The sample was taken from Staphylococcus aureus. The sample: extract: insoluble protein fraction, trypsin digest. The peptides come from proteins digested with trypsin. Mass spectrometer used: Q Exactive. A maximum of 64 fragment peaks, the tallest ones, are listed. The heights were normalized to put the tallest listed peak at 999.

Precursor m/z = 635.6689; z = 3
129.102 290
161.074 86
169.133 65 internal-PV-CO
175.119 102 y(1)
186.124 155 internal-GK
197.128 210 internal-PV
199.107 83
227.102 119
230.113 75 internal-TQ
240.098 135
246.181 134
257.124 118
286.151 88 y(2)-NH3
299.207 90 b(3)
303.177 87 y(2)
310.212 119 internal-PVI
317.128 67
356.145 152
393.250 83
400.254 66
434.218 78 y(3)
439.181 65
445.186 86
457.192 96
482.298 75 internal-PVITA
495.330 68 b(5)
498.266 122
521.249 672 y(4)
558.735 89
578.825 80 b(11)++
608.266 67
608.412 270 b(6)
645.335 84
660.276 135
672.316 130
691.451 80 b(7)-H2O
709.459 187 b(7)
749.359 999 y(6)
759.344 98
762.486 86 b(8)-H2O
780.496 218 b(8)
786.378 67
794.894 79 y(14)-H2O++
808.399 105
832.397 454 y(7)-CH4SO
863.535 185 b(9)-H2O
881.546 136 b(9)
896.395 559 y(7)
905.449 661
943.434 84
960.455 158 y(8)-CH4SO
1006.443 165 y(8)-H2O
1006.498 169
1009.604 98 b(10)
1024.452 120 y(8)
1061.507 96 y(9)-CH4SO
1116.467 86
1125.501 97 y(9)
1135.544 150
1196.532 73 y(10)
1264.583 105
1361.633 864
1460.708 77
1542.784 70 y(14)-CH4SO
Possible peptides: {"LGKPVITATQM[Oxidation]LDSMQR": 0.99}
Modified residues: oxidation on M11
Molecular formula: C80H141N23O26S2
Error: -0.6 ppm
Matched intensity: 57%
Bonds covered: 12 of 16
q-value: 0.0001
Source protein: Pyruvate kinase (pyk, Q99TG5)
Neutral mass: 1903.985 Da
Stretches of unproven order: L1-K3, P4-V5, L12-D13